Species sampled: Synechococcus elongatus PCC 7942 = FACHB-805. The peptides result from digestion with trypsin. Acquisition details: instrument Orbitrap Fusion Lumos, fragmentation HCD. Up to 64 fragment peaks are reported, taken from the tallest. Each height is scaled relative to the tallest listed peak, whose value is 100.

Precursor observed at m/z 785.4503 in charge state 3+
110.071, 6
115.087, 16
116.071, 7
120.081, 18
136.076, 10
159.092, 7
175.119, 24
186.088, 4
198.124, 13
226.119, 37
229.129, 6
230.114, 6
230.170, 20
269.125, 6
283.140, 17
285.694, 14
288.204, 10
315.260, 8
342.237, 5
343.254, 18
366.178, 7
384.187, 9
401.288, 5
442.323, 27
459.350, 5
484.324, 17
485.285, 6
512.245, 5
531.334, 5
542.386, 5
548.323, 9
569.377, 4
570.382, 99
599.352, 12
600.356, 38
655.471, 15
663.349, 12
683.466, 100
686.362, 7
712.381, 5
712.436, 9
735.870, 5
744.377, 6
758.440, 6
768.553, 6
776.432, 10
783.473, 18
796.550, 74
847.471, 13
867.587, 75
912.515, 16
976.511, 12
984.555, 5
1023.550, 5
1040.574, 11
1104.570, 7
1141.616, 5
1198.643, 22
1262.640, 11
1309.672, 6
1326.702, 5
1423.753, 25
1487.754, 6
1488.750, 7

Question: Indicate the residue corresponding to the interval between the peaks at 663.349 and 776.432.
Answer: Between the peaks lies a gap of 113.083, matching leucine or isoleucine (L/I), for which the residue mass is 113.084.

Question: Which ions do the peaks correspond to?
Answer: 683.466 [b4], 570.382 [b3], 867.587 [b6], 796.550 [b5], 226.119 [internal PQ], 442.323 [b2], 1423.753 [y13-CH4SO], 175.119 [y1], 1198.643 [y11-CH4SO], 230.170 [intact tag], 343.254 [b1], 783.473 [y7-CH4SO], 283.140 [internal PQG], 484.324 [y4-CH4SO], 912.515 [y8-CH4SO], 655.471 [a4], 198.124 [internal PQ-CO], 847.471 [y7], 976.511 [y8], 599.352 [y5-CH4SO], 663.349 [y5], 1262.640 [y11], 1040.574 [y9-CH4SO], 776.432 [y6], 288.204 [y2], 548.323 [y4], 384.187 [internal PQGT], 712.436 [y6-CH4SO], 315.260 [a1], 1488.750 [y13 M+1], 1104.570 [y9], 1487.754 [y13], 230.114 [internal TQ], 744.377 [y13++], 768.553 [a5], 712.381 [y13-CH4SO++], 1326.702 [y12-CH4SO], 735.870 [y13-NH3++], 542.386 [a3], 401.288 [y3], 512.245 [internal PQGTQ], 1141.616 [y10-CH4SO], 186.088 [internal QG]

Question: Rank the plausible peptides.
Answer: [+229.1629]-LVQILAPQGTQEAIDM[+15.9949]ILR
P(correct): 0.99
Runners-up: -

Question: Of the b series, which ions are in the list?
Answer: b1, b2, b3, b4, b5 and b6.